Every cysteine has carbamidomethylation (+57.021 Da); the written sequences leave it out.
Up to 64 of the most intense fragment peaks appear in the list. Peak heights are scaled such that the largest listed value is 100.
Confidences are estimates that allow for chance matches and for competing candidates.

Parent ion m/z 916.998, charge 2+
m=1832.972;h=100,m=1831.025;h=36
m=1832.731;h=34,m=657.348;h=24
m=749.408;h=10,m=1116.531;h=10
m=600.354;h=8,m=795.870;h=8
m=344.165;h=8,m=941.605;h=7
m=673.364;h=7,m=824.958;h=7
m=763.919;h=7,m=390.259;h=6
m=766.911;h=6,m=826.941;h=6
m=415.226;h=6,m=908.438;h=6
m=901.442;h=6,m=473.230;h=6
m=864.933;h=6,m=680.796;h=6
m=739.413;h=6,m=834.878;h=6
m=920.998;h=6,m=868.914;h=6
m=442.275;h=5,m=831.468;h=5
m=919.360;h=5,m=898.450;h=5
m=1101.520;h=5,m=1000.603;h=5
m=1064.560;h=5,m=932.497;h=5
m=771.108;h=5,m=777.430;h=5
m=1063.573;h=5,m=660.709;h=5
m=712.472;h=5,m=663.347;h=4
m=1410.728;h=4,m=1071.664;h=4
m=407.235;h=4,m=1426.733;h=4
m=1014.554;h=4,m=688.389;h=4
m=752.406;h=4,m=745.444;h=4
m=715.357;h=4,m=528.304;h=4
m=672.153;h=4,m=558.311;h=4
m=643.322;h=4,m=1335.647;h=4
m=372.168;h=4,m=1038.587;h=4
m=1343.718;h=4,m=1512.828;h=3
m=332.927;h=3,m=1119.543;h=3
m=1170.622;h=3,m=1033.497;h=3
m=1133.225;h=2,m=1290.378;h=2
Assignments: none made
Peptide matches: no peptide assigned
Precursor neutral mass: 1831.981 Da

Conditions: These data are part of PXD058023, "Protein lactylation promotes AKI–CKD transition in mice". This one is from Mus musculus. Recorded for this sample: material: kidney. Protein digestion was performed with trypsin. MS instrument: timsTOF Pro. Multiply charged fragments may be listed at their singly charged m/z, since the data were charge-deconvoluted.